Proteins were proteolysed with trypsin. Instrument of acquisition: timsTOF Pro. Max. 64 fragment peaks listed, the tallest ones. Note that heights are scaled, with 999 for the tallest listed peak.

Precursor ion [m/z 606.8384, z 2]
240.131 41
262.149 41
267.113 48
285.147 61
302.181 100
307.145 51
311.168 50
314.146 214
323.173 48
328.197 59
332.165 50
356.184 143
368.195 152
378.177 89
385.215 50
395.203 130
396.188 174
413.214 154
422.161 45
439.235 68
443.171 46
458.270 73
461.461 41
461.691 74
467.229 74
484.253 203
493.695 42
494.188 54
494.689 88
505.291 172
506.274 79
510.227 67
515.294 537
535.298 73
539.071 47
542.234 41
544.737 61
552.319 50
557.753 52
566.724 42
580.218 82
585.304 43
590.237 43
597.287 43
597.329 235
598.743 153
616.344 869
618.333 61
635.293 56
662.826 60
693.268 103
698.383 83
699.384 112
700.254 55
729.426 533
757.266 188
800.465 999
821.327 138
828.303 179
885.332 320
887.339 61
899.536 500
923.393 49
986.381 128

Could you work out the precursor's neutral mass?
1211.662 Da, which is the difference m/z − 1.00728 multiplied by 2.

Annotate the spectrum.
y2 (262.149) | b4 (314.146) | b5-H2O (395.203) | b5-NH3 (396.188) | b5 (413.214) | y4 (458.270) | b6-NH3 (467.229) | b6 (484.253) | y10-H2O++ (505.291) | y5 (515.294) | b7 (597.329) | y6 (616.344) | b8 (698.383) | y7 (729.426) | y8 (800.465) | y9 (899.536)

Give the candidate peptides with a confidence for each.
GAGQVAITGPVSR (prob. 0.99)
Further peaks fit a co-eluting peptide: DLTGAGM(ox)MDC(cam)K/2 at m/z 607.74, with y2 (307.145) | y6 (757.266) | y7 (828.303) | y8 (885.332) | y9 (986.381)